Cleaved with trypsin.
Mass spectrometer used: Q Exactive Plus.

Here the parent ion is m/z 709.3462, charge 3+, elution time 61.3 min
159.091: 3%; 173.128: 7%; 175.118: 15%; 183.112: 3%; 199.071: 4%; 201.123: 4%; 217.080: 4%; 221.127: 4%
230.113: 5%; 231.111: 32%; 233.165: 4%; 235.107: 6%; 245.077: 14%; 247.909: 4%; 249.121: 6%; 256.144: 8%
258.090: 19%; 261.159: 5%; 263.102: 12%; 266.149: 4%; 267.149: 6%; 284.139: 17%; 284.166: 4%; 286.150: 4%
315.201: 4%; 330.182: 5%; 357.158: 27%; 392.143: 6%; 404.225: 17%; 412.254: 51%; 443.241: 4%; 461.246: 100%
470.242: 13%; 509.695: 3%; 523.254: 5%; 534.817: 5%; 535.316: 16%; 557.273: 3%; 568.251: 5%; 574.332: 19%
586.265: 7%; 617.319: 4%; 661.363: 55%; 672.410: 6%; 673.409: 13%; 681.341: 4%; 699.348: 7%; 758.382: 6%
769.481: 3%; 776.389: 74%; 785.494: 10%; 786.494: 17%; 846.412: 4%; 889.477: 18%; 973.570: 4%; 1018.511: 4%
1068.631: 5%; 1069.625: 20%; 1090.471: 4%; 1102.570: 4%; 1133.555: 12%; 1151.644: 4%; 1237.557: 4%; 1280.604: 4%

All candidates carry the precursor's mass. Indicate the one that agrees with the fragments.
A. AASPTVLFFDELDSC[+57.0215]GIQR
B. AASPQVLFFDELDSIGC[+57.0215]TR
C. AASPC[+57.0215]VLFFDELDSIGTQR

Best fit: C
The matched b and y ions number 2 for A, 2 for B and 15 for C.

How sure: very strong
Annotated peaks:
mz,ion
461.246,y4+
776.389,y7+
661.363,y6+
357.158,internal PC[+57.0215]V
258.090,internal PC[+57.0215]
574.332,y5+
889.477,y8+
404.225,y3+
175.118,y1+
245.077,internal DE
470.242,internal PC[+57.0215]VL
263.102,internal FD
1133.555,y10+
586.265,b6+
173.128,internal SI-CO
699.348,b7+
392.143,internal FDE
235.107,internal FD-CO
758.382,y7-H2O+
230.113,b3+
523.254,internal LFFD
568.251,b6-H2O+
261.159,internal LF
217.080,internal DE-CO
1280.604,y11+
1018.511,y9+
1237.557,b11+
201.123,internal SI
286.150,y2-NH3+
681.341,b7-H2O+
846.412,b8+
443.241,y4-H2O+
233.165,internal LF-CO
183.112,internal SI-H2O
Another precursor seems to contribute: FTVPWIFLPPAK, charge 2, m/z 708.41; its peaks: b2+ 249.121, y3+ 315.201, y4+ 412.254, y6+ 672.410, y7+ 785.494